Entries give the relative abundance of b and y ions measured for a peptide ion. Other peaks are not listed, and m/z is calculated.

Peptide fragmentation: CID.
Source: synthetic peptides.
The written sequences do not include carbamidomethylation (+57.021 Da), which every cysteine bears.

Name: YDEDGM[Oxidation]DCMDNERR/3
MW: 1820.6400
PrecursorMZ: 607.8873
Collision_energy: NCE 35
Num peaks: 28
175.119 1 y1
230.635 1 y3++
279.098 171 b2
287.656 15 y4++
331.220 9 y2
345.170 6 y5++
408.140 38 b3
410.690 6 y6++
460.263 4 y3
490.705 87 y7++
523.167 59 b4
548.219 67 y8++
574.306 21 y4
621.737 34 y9++
650.247 371 y10++
689.333 2 y5
707.761 370 y11++
727.224 9 b6
772.282 999 y12++
824.271 7 b13++
829.796 463 y13++
842.251 14 b7
980.404 10 y7
1002.282 1 b8
1095.431 1 y8
1133.322 1 b9
1248.349 3 b10
1491.434 5 b12

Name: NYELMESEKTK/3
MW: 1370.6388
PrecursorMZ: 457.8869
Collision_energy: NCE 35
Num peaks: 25
147.113 11 y1
188.631 9 y3++
248.160 8 y2
253.153 11 y4++
278.114 112 b2
296.669 28 y5++
361.190 50 y6++
376.255 9 y3
407.156 31 b3
426.710 113 y7++
483.252 363 y8++
505.298 6 y4
520.240 16 b4
547.774 999 y9++
592.330 18 y5
613.274 12 b10++
629.305 208 y10++
651.281 5 b5
721.373 7 y6
780.323 5 b6
852.413 2 y7
965.497 1 y8
996.398 1 b8
1094.540 1 y9
1124.493 1 b9

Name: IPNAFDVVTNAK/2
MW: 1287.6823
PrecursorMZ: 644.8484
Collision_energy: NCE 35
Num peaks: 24
211.144 13 b2
218.150 6 y2
316.192 2 y6++
325.187 14 b3
332.193 16 y3
396.224 36 b4
433.241 66 y4
447.240 2 y8++
532.309 73 y5
539.780 14 y10++
543.293 19 b5
588.306 999 y11++
631.377 78 y6
658.320 28 b6
746.404 141 y7
757.388 18 b7
856.456 30 b8
893.473 224 y8
957.504 5 b9
964.510 110 y9
1071.547 9 b10
1078.553 167 y10
1142.584 12 b11
1175.605 30 y11

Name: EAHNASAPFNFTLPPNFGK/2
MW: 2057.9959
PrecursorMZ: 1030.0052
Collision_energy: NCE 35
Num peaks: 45
338.146 15 b3
351.203 16 y3
452.189 20 b4
463.212 16 b9++
465.246 13 y4
510.779 9 y9++
520.233 9 b10++
523.226 57 b5
562.298 64 y5
610.258 49 b6
641.335 138 y11++
644.291 15 b12++
659.351 999 y6
681.295 149 b7
725.380 6 y13++
749.360 18 b14++
768.896 28 y14++
772.435 57 y7
778.348 8 b8
797.886 13 b15++
804.414 11 y15++
854.908 21 b16++
861.436 16 y16++
873.483 55 y8
925.416 44 b9
928.442 23 b17++
929.965 225 y17++
956.952 35 b18++
965.484 130 y18++
1039.459 11 b10
1134.594 40 y10
1186.528 34 b11
1281.663 19 y11
1287.575 72 b12
1378.715 534 y12
1400.659 687 b13
1449.753 102 y13
1497.712 24 b14
1536.785 137 y14
1594.765 1 b15
1607.822 59 y15
1708.808 5 b16
1721.865 35 y16
1855.876 6 b17
1912.898 11 b18

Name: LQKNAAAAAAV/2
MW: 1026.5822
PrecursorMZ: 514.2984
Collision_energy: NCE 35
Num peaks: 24
189.123 100 y2
242.150 102 b2
260.160 76 y3
278.166 1 b5++
313.685 24 b6++
370.245 12 b3
384.722 298 b8++
393.727 1 y9++
402.235 59 y5
420.240 999 b9++
455.759 893 b10++
457.756 22 y10++
473.272 33 y6
484.288 26 b4
544.309 7 y7
555.325 75 b5
626.362 150 b6
658.352 18 y8
697.399 218 b7
768.436 316 b8
786.447 183 y9
839.473 313 b9
910.510 44 b10
914.505 4 y10

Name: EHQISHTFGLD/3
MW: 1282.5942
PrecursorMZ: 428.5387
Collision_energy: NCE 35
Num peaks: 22
134.045 102 y1
134.058 102 b2++
198.087 1 b3++
247.129 7 y2
267.109 3 b2
298.145 1 b5++
304.150 4 y3
345.166 1 y6++
366.675 1 b6++
388.682 4 y7++
417.199 7 b7++
445.224 1 y8++
451.219 1 y4
490.733 17 b8++
508.251 1 b4
519.244 109 b9++
575.786 999 b10++
595.283 1 b5
689.325 1 y6
776.357 1 y7
833.390 1 b7
1037.480 1 b9

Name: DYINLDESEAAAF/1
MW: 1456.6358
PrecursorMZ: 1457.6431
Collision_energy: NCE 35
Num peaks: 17
506.225 4 b4
508.240 1 y5
595.272 4 y6
619.309 27 b5
724.315 7 y7
734.336 15 b6
839.342 6 y8
863.378 42 b7
950.410 36 b8
952.426 11 y9
1066.469 16 y10
1079.453 68 b9
1150.490 221 b10
1179.553 54 y11
1221.527 649 b11
1292.564 999 b12
1342.616 6 y12

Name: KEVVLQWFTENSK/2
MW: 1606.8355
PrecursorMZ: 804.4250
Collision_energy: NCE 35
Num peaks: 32
234.145 7 y2
258.145 108 b2
348.188 127 y3
349.216 12 b6++
357.213 144 b3
363.177 9 y6++
442.255 23 b7++
456.217 186 y7++
456.282 186 b4
477.230 99 y4
520.246 13 y8++
566.313 15 b9++
569.366 402 b5
576.788 13 y9++
578.278 301 y5
626.322 59 y10++
697.424 344 b6
725.346 495 y6
731.372 128 b12++
740.378 290 y12++
883.504 252 b7
911.426 999 y7
1030.572 254 b8
1039.484 692 y8
1131.620 127 b9
1152.568 875 y9
1251.637 450 y10
1260.662 158 b10
1350.705 371 y11
1374.705 60 b11
1461.737 100 b12
1479.748 342 y12

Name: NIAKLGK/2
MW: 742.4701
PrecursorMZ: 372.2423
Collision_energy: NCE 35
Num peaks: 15
147.113 11 y1
204.134 23 y2
214.137 3 b4++
223.160 2 y4++
228.134 246 b2
299.171 37 b3
299.190 37 b6++
315.221 67 y6++
317.218 49 y3
427.266 17 b4
445.313 44 y4
516.350 999 y5
540.350 7 b5
597.372 93 b6
629.434 14 y6

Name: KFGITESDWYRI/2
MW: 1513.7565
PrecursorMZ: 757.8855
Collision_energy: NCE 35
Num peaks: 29
276.171 63 b2
288.203 48 y2
333.192 24 b3
382.203 3 b7++
420.206 10 y6++
446.276 147 b4
451.266 80 y3
532.756 7 b9++
535.251 12 y8++
547.324 43 b5
591.793 14 y9++
614.288 23 b10++
620.304 29 y10++
637.346 999 y4
676.366 141 b6
692.338 497 b11++
693.838 244 y11++
752.373 32 y5
763.398 15 b7
839.405 435 y6
878.425 615 b8
968.447 313 y7
1064.505 71 b9
1069.495 970 y8
1182.579 96 y9
1227.568 53 b10
1239.600 644 y10
1383.669 2 b11
1386.669 468 y11

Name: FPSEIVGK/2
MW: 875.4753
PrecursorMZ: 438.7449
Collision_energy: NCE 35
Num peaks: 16
147.113 10 y1
204.134 50 y2
245.128 205 b2
273.168 1 y5++
303.203 32 y3
316.684 15 y6++
332.160 13 b3
365.211 999 y7++
416.287 60 y4
461.203 14 b4
545.329 37 y5
574.287 21 b5
632.361 584 y6
673.356 41 b6
729.414 299 y7
730.377 112 b7

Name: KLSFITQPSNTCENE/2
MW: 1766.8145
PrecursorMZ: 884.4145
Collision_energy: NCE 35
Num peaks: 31
262.103 7 y2
329.218 8 b3
391.146 8 y3
409.742 1 b7++
458.269 2 b8++
476.287 21 b4
551.177 25 y4
589.371 132 b5
609.330 2 b11++
652.224 30 y5
689.345 24 b12++
690.419 118 b6
753.867 20 b13++
766.267 26 y6
810.888 60 b14++
818.477 997 b7
853.299 24 y7
915.530 35 b8
950.352 999 y8
1002.562 40 b9
1078.411 105 y9
1116.605 58 b10
1179.458 162 y10
1217.652 59 b11
1292.542 36 y11
1377.683 38 b12
1439.611 17 y12
1506.726 53 b13
1526.643 17 y13
1620.769 1 b14
1639.727 1 y14

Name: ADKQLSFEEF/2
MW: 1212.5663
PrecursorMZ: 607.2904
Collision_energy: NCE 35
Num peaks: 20
187.071 10 b2
295.129 141 y2
315.166 32 b3
322.174 4 b6++
424.171 187 y3
443.225 127 b4
460.230 86 b8++
514.258 68 y8++
524.751 360 b9++
556.309 999 b5
571.240 369 y4
643.341 394 b6
658.272 617 y5
771.356 134 y6
790.409 464 b7
899.415 90 y7
919.452 480 b8
1027.510 75 y8
1048.495 325 b9
1142.536 3 y9

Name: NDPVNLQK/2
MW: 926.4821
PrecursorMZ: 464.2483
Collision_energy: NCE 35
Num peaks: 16
147.113 14 y1
230.077 362 b2
275.171 12 y2
301.187 1 y5++
327.130 11 b3
349.713 302 y6++
388.255 15 y3
407.227 42 y7++
426.198 20 b4
502.298 47 y4
540.241 10 b5
601.367 18 y5
653.325 10 b6
698.420 999 y6
781.384 27 b7
813.446 8 y7